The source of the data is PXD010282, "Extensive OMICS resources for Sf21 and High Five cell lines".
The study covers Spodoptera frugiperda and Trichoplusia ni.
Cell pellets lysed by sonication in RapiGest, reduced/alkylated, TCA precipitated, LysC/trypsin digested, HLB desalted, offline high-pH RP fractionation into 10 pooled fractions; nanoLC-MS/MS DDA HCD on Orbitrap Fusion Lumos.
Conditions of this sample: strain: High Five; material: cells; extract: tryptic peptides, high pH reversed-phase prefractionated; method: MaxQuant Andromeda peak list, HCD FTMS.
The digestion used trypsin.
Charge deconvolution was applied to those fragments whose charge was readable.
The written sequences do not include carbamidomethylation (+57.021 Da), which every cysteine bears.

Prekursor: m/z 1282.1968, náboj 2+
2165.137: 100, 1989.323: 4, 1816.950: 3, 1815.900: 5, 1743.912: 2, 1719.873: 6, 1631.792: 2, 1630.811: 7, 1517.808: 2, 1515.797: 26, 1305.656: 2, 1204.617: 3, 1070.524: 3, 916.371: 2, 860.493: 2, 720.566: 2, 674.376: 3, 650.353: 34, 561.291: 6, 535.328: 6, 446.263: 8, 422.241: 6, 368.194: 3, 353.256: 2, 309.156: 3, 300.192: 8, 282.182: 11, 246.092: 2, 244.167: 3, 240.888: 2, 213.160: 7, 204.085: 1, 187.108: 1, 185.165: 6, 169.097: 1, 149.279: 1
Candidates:
* LVSVPPNLLDPLTEQSSVIDGLEK (probable)
Modified residues: none
Formula: C114H191N27O39
Precursor mass error: -0.1 ppm
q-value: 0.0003
Protein: Hemolin (LOC113508005, A0A7E5X0Q0)
Location: 853-876
Species: Trichoplusia ni
Identified fragments: y4 at 446.263, y5 +D at 561.291, y6 +I at 674.376, y11 at 1204.617, y12 +T at 1305.656, y14 +PL at 1515.797, y15 +D at 1630.811, y16 +L at 1743.912, y20 at 2165.137, b2 +LV at 213.160, b3 +S at 300.192, b3-18 at 282.182, a2 at 185.165, VS-18 internal at 169.097, VS internal at 187.108, PPN internal at 309.156, PPNL internal at 422.241, PPNLL internal at 535.328, PPNLLD internal at 650.353